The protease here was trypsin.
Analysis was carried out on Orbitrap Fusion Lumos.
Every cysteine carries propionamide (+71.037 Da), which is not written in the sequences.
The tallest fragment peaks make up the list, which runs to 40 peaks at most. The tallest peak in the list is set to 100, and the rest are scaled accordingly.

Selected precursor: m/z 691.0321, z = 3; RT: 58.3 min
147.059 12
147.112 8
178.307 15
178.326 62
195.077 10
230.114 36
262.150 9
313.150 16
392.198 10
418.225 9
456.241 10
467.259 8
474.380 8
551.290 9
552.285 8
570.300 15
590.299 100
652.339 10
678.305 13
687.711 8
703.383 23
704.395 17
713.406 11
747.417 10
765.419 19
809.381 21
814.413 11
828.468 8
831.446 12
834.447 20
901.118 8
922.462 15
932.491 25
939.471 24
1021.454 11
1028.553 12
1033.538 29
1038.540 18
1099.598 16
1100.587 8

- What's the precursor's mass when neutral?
  Multiplying (m/z − 1.00728) by 3 gives a neutral mass of 2070.074 Da.

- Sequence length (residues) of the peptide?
  Residue count: 18.

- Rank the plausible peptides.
  TQLAHTLCVTTQLPTNMK (0.99)

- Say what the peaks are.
  147.11 y1, 392.20 y3, 590.30 y5, 703.38 y6, 831.45 y7, 932.49 y8, 1033.54 y9, 230.11 b2, 551.29 b5, 652.34 b6, 765.42 b7, 939.47 b8, 1038.54 b9, 570.30 b10++, 814.41 y7-NH3, 747.42 b7-H2O, 922.46 b8-NH3, 313.15 int(PTN)

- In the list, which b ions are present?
  b2, b5, b6, b7, b8, b9 and b10.